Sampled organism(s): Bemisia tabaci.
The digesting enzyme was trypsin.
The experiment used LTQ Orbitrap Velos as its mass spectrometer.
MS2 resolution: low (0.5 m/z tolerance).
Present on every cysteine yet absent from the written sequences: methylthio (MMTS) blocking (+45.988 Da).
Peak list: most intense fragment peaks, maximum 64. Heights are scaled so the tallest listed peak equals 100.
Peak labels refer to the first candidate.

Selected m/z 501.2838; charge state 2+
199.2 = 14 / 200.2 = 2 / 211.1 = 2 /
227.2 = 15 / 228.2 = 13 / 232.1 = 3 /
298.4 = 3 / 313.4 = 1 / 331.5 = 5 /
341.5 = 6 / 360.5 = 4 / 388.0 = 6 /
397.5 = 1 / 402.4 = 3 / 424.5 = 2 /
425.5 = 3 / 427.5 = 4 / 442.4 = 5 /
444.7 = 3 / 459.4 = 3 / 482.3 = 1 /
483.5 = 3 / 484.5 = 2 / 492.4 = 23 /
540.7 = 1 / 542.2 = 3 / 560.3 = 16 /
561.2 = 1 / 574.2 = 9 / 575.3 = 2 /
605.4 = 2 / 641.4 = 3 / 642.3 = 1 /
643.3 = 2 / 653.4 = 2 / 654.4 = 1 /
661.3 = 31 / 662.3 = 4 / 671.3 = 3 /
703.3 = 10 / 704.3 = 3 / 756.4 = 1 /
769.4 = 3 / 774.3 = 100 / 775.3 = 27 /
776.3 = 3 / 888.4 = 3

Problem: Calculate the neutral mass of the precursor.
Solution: By the relation M = (m/z − 1.00728) × 2, M is 1000.553 Da.

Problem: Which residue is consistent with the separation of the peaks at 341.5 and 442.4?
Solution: The gap comes to 100.9. The residue that fits is threonine (T), residue mass 101.0.

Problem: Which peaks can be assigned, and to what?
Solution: 402.4 -> y4, 560.3 -> y6 +GT, 661.3 -> y7 +T, 774.3 -> y8 +I, 388.0 -> y8^2+, 341.5 -> b3 +INI, 442.4 -> b4 +T, 671.3 -> b7 +GTA, 542.2 -> y6-H2O, 425.5 -> b4-NH3, 653.4 -> b7-H2O, 492.4 -> precursor-H2O^2+, 561.2 -> y6 isotope, 662.3 -> y7 isotope, 775.3 -> y8 isotope

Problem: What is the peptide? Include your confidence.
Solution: INITGTAPSK, 99%

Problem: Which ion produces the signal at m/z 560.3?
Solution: For m/z 560.3, the assignment is y6: the last 6 residues (GTAPSK), charge 1+.